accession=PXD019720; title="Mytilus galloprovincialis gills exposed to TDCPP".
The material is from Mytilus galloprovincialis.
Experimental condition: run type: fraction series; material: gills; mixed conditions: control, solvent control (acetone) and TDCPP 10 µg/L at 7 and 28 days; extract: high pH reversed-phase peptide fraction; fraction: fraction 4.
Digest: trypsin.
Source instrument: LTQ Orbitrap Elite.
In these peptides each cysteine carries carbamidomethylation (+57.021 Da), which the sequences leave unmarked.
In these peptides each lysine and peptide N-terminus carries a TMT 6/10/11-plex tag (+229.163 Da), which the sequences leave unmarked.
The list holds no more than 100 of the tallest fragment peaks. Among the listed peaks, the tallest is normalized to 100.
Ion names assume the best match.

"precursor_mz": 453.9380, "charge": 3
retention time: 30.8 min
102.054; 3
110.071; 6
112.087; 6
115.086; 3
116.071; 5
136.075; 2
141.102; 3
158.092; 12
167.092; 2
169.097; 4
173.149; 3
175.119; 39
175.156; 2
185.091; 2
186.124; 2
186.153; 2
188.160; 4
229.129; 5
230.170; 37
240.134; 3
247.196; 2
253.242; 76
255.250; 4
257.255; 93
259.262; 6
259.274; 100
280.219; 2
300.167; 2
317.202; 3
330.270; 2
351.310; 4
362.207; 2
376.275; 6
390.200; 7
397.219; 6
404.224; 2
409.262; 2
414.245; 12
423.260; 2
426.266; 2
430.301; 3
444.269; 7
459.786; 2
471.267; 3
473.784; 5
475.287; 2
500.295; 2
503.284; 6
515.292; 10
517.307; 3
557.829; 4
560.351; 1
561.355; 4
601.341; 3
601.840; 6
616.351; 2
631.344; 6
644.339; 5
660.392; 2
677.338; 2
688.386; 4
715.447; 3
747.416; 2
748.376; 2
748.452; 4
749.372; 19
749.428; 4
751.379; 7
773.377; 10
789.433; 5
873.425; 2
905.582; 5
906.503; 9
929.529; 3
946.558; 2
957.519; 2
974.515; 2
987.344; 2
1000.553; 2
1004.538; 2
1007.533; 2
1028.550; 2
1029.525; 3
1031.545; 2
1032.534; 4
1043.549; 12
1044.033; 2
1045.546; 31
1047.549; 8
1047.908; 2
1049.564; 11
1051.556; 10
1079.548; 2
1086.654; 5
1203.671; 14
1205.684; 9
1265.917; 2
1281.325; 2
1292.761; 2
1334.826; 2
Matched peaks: {"175.12": "y1+", "414.25": "y4+", "515.29": "y5+", "644.34": "y6+", "773.38": "y7+", "423.26": "b3++", "946.56": "b4+", "473.78": "b4++", "557.83": "b6++", "158.09": "y1-NH3+", "229.13": "y2-NH3+", "300.17": "y3-NH3+", "397.22": "y4-NH3+", "929.53": "b4-NH3+", "102.05": "imm E", "112.09": "imm R-NH3", "230.17": "tag ion"}
Best hit: KEETPAAR, probability 99%
Modified residues: only the fixed ones
Chemical formula: C53[13C]8H104N14[15N]2O18
Error: -0.1 ppm
Matched intensity: 21%
Cleavages seen: 6 of 7
Measured neutral mass: 1358.792 Da